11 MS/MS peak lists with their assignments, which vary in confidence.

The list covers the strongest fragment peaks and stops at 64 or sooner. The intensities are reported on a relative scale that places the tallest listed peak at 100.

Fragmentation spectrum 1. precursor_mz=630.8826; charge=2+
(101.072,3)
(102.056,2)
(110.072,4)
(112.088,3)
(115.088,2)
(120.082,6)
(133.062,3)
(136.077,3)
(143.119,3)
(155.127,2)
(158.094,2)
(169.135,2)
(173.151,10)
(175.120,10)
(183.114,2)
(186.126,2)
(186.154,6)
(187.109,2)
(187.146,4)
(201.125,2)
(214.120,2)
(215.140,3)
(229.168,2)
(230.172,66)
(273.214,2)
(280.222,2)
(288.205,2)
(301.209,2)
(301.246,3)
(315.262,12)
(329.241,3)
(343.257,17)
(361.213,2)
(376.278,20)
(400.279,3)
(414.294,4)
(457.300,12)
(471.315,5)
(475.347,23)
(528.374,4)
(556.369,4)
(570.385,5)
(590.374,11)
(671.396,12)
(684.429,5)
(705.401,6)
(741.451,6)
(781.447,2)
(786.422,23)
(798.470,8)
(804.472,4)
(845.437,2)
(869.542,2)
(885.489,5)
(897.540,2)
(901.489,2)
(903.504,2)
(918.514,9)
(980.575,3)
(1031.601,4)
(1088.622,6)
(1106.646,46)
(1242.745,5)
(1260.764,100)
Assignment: [+229.1629]-LNVDDVK[+229.1629] - 0.99
Bonds covered: 6 of 6; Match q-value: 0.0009; Peptide ends: one end was not made by the enzyme
Fragment matches:
1260.764	precursor
230.172	cleaved tag
786.422	b5
475.347	y2
376.278	y1
343.257	b1
457.300	b2
315.262	a1
671.396	b4
590.374	y3
918.514	y6
705.401	y4
885.489	b6
804.472	y5
556.369	b3
528.374	a3
901.489	y6-NH3

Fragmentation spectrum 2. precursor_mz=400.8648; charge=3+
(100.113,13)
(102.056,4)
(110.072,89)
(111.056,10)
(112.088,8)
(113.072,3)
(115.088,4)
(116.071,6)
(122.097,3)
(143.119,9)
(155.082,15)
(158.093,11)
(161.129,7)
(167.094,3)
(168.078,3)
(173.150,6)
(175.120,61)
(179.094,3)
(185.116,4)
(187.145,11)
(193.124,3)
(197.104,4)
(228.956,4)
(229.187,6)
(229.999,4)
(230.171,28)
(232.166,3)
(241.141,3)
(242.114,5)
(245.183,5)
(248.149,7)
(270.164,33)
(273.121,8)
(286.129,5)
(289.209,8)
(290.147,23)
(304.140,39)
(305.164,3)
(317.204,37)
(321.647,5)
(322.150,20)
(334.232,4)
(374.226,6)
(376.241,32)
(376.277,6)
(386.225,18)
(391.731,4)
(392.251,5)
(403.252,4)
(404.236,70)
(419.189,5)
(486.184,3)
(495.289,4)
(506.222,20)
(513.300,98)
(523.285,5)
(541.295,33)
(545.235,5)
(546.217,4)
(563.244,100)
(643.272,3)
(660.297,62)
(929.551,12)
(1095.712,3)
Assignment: [+229.1629]-SSHPGSEDR - 0.99
Bonds covered: 8 of 8; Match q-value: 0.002; Peptide ends: one end was not made by the enzyme
Fragment matches:
563.244	y5
513.300	a3
110.072	imm(H)
404.236	b2
660.297	y6
175.120	y1
304.140	int(SHP-H2O)
317.204	b1
541.295	b3
376.241	a2
230.171	cleaved tag
290.147	y2
322.150	int(SHP)
506.222	y4
386.225	b2-H2O
155.082	int(PG)
158.093	y1-NH3
289.209	a1
273.121	y2-NH3
112.088	imm(R-NH3)
523.285	b3-H2O
545.235	y5-H2O
419.189	y3
242.114	int(PGS)
321.647	y6-H2O^2+
102.056	imm(E)
546.217	y5-NH3
486.184	int(PGSED)
643.272	y6-NH3

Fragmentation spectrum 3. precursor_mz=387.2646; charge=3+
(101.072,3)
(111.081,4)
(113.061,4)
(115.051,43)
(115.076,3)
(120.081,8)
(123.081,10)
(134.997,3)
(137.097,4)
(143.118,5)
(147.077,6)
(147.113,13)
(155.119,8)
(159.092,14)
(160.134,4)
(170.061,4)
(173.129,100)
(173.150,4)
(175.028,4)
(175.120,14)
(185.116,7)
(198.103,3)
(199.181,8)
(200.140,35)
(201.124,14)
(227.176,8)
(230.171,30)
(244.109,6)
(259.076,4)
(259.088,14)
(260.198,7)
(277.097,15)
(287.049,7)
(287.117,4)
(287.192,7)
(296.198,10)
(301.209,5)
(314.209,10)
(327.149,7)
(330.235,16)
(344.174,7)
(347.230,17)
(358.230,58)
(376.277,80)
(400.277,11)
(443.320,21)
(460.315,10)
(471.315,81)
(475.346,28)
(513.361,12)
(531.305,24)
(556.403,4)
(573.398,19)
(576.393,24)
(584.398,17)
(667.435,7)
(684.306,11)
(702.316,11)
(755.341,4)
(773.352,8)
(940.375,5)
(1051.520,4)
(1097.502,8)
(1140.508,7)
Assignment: [+229.1629]-GALITVK[+229.1629] - 0.99
Bonds covered: 6 of 6; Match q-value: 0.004; Peptide ends: one end was not made by the enzyme
Fragment matches:
471.315	b3
376.277	y1
358.230	b2
230.171	cleaved tag
475.346	y2
576.393	y3
443.320	a3
584.398	b4
330.235	a2
314.209	int(ITV)
296.198	int(ITV-H2O)
287.192	b1
667.435	b5-H2O
556.403	a4

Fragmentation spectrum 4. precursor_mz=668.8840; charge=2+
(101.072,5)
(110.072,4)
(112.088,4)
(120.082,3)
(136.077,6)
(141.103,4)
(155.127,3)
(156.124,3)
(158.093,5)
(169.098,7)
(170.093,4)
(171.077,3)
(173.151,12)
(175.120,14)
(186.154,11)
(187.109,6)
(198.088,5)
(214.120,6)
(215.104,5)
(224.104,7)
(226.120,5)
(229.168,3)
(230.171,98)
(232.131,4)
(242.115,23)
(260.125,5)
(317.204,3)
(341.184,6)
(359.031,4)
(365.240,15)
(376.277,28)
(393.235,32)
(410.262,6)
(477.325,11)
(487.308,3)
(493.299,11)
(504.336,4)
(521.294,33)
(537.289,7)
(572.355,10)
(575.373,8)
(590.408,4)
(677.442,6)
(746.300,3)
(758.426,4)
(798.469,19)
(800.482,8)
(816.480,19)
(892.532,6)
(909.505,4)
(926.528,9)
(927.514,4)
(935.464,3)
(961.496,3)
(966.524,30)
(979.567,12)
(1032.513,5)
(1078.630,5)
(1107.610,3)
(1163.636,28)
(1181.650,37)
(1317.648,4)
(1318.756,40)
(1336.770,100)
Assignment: [+229.1629]-YQP[+15.9949]QAQK[+229.1629] - 0.75
Fragment matches:
1336.770	precursor
230.171	cleaved tag
521.294	b2
393.235	b1
376.277	y1
816.480	y5
365.240	a1
493.299	a2
575.373	y3
136.077	imm(Y)
101.072	imm(Q)
927.514	y6-NH3
504.336	y2
961.496	b6
487.308	y2-NH3

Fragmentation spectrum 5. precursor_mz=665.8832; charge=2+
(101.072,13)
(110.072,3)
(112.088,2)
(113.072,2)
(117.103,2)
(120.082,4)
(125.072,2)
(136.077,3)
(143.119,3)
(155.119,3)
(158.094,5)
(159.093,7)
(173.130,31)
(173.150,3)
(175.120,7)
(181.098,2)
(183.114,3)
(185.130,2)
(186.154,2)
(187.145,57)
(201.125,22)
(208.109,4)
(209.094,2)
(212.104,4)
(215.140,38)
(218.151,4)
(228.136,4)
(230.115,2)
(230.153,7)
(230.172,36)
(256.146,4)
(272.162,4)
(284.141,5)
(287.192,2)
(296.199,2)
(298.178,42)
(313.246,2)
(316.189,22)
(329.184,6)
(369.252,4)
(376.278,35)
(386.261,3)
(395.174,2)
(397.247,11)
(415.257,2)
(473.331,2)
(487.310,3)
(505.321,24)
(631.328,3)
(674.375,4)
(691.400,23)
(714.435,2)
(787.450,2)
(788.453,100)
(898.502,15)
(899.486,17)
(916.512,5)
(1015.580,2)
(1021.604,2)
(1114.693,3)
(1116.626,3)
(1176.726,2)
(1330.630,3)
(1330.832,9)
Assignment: TITVQPWEK[+229.1629] - 0.99
Bonds covered: 7 of 8; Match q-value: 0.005
Fragment matches:
788.453	y4
187.145	a2
298.178	b3-H2O
215.140	b2
230.172	cleaved tag
376.278	y1
173.130	int(TV-CO)
505.321	y2
691.400	y3
316.189	b3
201.125	int(TV)
899.486	y5-NH3
898.502	y5-H2O
101.072	imm(Q)
397.247	b4-H2O
159.093	imm(W)
329.184	int(TVQ)
284.141	int(PW)
916.512	y5
228.136	int(VQ)
256.146	int(PW-CO)
674.375	y3-NH3
487.310	y2-H2O
183.114	int(TV-H2O)
1116.626	y7
1015.580	y6
415.257	b4

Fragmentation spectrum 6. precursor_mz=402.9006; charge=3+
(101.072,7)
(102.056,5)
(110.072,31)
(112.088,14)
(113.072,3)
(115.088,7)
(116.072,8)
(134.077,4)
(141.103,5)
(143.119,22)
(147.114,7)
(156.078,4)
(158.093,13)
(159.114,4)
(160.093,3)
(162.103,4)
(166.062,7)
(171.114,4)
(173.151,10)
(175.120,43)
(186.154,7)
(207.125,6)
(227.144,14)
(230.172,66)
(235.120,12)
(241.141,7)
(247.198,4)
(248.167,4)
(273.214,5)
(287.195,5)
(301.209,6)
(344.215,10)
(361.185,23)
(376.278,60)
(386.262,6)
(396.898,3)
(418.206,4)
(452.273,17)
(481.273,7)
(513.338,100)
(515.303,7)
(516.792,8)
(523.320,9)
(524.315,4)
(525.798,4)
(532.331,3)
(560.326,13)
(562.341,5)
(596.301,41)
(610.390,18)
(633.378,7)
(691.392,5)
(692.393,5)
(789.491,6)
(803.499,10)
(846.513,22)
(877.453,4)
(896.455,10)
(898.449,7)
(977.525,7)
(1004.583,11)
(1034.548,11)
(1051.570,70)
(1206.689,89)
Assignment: [+229.1629]-GGHDPHK[+229.1629] with an M+1 precursor - 0.99
Bonds covered: 6 of 6
Fragment matches:
513.338	y2
230.172	cleaved tag
376.278	y1
596.301	b4
110.072	imm(H)
610.390	y3
344.215	b2
241.141	b3^2+
481.273	b3
287.195	b1

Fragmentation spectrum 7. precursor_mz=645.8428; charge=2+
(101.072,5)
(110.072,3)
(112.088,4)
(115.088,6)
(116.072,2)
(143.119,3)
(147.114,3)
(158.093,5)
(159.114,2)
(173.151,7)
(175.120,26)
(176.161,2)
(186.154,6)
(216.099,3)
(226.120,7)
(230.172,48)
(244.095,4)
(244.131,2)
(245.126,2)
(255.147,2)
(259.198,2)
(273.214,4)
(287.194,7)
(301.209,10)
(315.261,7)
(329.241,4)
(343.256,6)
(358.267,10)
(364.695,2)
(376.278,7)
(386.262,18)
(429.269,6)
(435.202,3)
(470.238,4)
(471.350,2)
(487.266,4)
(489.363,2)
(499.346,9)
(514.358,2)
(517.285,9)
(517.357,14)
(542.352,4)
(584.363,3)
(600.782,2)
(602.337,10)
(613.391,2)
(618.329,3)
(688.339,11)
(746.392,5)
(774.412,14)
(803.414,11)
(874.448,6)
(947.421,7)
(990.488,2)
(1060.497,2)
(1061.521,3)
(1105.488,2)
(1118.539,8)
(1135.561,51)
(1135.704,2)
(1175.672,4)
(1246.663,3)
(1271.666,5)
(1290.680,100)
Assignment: [+229.1629]-ATDTQQIER - 0.90
Bonds covered: 6 of 8; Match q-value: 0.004; Peptide ends: one end was not made by the enzyme
Fragment matches:
230.172	cleaved tag
175.120	y1
774.412	y6
301.209	b1
517.285	b3
874.448	b6
158.093	y1-NH3
101.072	imm(Q)
746.392	b5
273.214	a1
112.088	imm(R-NH3)
618.329	b4
990.488	y8

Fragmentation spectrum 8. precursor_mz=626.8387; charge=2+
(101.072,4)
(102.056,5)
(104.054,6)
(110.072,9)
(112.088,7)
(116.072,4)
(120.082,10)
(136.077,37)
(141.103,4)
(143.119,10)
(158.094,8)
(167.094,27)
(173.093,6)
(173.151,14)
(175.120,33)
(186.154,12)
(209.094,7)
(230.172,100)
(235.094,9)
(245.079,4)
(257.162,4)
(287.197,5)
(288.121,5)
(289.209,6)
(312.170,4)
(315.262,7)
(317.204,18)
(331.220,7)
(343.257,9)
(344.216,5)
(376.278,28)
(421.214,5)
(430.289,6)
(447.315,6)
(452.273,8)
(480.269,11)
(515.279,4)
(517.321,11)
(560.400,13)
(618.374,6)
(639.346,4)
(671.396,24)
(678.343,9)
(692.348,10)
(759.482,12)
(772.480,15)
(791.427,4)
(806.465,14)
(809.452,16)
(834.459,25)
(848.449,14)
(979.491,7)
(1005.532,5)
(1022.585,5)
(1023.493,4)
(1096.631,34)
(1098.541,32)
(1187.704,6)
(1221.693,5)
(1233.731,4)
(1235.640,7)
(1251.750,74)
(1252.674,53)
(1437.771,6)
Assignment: [+229.1629]-NNGYLGMVR - 0.90
Bonds covered: 7 of 8; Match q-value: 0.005; Peptide ends: one end was not made by the enzyme
Fragment matches:
230.172	cleaved tag
1252.674	precursor
136.077	imm(Y)
175.120	y1
848.449	b6
678.343	b4
158.094	y1-NH3
979.491	b7
112.088	imm(R-NH3)
104.054	imm(M)
344.216	b1
257.162	y2-NH3
791.427	b5
515.279	b3

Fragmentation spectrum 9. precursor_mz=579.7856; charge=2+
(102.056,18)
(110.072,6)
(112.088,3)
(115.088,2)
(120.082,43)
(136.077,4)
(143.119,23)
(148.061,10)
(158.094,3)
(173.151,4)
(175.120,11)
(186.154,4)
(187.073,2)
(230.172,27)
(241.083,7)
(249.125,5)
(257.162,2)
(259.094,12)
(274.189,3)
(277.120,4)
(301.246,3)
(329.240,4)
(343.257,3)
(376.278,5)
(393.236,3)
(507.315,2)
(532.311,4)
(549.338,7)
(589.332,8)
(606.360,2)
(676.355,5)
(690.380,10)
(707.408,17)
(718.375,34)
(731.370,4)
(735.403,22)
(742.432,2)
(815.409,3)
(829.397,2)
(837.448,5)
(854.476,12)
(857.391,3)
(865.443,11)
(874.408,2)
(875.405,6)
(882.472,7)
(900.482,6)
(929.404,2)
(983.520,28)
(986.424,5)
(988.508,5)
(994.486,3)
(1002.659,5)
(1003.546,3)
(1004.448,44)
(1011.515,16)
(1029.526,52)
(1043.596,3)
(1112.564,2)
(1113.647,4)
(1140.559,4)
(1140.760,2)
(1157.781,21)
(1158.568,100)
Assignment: [+229.1629]-YRGEFEE - 0.99
Bonds covered: 6 of 6; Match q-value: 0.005; Peptide ends: one end was not made by the enzyme
Fragment matches:
1158.568	precursor
120.082	imm(F)
718.375	b4-NH3
983.520	a6
230.172	cleaved tag
735.403	b4
102.056	imm(E)
707.408	a4
1011.515	b6
259.094	y2-H2O
854.476	a5
865.443	b5-NH3
148.061	y1
589.332	b3-NH3
549.338	b2
882.472	b5
136.077	imm(Y)
532.311	b2-NH3
393.236	b1
112.088	imm(R-NH3)
994.486	b6-NH3
606.360	b3

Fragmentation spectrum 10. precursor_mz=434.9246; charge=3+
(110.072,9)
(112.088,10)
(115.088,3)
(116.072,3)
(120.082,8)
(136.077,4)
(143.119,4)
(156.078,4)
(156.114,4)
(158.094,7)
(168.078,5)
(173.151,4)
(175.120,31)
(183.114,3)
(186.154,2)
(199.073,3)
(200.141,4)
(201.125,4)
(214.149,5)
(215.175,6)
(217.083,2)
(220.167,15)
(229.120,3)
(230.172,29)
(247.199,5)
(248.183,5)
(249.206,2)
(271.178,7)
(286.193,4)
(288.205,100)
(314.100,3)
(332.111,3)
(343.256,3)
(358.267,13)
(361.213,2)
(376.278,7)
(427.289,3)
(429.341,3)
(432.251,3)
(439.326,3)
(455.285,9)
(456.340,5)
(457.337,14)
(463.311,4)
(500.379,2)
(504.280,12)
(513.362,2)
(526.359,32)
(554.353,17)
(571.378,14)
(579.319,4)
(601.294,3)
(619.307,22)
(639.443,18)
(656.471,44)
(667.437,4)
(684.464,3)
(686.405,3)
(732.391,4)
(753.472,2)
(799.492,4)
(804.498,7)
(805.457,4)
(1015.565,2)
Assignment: [+229.1629]-KVNIDTDIR - 0.50; or K[+229.1629]VNIDTDIR - 0.35
Positional isomers that this scan does not fully resolve.
Fragment matches for the leading candidate:
288.205	y2
656.471	a4
175.120	y1
230.172	cleaved tag
619.307	y5
554.353	b3-NH3
220.167	b2-H2O^2+
571.378	b3
457.337	b2
358.267	b1
504.280	y4
112.088	imm(R-NH3)
271.178	y2-NH3
158.094	y1-NH3
667.437	b4-NH3
201.125	int(ID-CO)
732.391	y6
286.193	b3^2+
799.492	b5
684.464	b4
332.111	int(DTD)
229.120	int(ID)
314.100	int(DTD-H2O)
429.341	a2
439.326	b2-H2O
601.294	y5-H2O
199.073	int(DT-H2O)
217.083	int(DT)
1015.565	b7

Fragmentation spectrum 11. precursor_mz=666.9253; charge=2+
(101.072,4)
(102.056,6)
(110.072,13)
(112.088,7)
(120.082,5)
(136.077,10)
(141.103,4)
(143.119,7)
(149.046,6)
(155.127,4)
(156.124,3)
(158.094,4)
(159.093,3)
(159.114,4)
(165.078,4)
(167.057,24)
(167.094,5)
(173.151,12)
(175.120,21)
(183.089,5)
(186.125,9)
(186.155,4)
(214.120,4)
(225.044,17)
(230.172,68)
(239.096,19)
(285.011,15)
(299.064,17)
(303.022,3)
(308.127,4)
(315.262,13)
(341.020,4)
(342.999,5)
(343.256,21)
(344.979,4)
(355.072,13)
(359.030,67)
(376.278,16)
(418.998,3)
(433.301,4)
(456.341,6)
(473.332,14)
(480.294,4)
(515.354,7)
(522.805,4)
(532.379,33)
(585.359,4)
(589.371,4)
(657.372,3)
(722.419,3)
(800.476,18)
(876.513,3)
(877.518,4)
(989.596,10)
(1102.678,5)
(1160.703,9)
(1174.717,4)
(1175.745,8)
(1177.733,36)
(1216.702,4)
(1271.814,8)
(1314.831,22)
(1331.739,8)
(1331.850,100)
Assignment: [+229.1629]-IIGATDK[+229.1629]R with an M+1 precursor - 0.95
Bonds covered: 4 of 7
Fragment matches:
1331.850	precursor
230.172	cleaved tag
532.379	y2
175.120	y1
343.256	b1
800.476	b6
315.262	a1
989.596	y7
112.088	imm(R-NH3)
515.354	y2-NH3
456.341	b2
158.094	y1-NH3
877.518	y6 M+1
876.513	y6

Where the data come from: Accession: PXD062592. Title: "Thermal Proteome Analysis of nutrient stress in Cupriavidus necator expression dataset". Organism of origin: Cupriavidus necator H16. Proteolysis was carried out with trypsin. Spectra from Q Exactive. Fragment peaks have been charge-reduced to 1+ wherever their charge could be determined.